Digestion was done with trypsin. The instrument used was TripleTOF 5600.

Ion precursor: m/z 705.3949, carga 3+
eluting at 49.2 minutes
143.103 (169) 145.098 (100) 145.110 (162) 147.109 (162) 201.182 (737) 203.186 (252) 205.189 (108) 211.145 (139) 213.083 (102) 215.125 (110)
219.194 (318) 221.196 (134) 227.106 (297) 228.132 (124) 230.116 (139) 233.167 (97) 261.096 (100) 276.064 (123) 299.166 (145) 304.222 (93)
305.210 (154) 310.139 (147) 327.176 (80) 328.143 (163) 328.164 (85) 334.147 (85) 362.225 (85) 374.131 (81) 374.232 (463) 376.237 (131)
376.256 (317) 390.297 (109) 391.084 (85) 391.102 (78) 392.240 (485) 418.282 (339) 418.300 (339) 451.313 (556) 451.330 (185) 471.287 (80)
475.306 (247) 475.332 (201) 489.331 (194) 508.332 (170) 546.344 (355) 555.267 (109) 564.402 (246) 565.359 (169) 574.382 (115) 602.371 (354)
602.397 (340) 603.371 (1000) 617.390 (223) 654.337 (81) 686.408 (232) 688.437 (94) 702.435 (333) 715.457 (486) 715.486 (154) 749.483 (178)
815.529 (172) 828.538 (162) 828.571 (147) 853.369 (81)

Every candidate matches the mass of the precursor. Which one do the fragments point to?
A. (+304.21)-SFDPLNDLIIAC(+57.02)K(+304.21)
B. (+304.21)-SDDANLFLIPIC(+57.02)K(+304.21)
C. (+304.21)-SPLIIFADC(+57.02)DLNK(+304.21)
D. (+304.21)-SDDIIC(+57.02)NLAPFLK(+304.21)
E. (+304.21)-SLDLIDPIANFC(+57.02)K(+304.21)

C, peptide (+304.21)-SPLIIFADC(+57.02)DLNK(+304.21). b and y ions matched to peaks: 3 for A, 2 for B, 6 for C, 3 for D and 2 for E.

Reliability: secure, 99%
Ion assignments:
* 305.210 = tag ion
* 392.240 = b1
* 451.313 = y1
* 471.287 = b2-H2O
* 565.359 = y2
* 574.382 = a3
* 602.371 = b3
* 715.457 = b4
* 828.538 = b5